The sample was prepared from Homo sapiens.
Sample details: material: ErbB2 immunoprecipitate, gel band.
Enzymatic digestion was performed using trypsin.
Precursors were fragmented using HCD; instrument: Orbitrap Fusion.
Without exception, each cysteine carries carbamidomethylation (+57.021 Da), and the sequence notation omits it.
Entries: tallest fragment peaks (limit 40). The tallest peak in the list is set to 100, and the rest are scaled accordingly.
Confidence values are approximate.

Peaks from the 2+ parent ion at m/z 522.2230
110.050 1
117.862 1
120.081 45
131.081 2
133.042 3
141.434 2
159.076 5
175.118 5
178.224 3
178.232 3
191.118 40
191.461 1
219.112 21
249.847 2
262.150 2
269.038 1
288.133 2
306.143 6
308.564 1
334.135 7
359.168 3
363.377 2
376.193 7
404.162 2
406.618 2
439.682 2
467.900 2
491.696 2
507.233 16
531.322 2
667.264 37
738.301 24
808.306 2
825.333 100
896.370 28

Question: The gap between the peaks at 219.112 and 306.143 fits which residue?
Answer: A difference of 87.031 is observed; it matches serine (S), residue mass 87.032.

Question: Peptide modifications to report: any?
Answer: None.

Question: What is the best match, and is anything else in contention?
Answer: {"FASACMNSR": "confident"}

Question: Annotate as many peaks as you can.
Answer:
mz,ion
120.08,imm(F)
131.08,int AS-CO
133.04,imm(C(cam))
159.08,int AS
175.12,y1
191.12,a2
219.11,b2
262.15,y2
288.13,b3-H2O
306.14,b3
334.14,y5^2
359.17,b4-H2O
376.19,y3
404.16,y7-H2O^2
439.68,y8-H2O^2
507.23,y4
667.26,y5
738.30,y6
808.31,y7-NH3
825.33,y7
896.37,y8

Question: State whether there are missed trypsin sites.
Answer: No site was missed.

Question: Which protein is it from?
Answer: Sterile alpha motif domain-containing protein 9-like (SAMD9L, Q8IVG5), residues 224 to 232 (other genes whose proteins hold it: 1).

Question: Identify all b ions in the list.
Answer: b2 and b3.

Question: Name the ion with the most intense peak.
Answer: The peak at m/z 825.333 is the ion y7, which here means the last 7 residues (SACMNSR), charge 1+.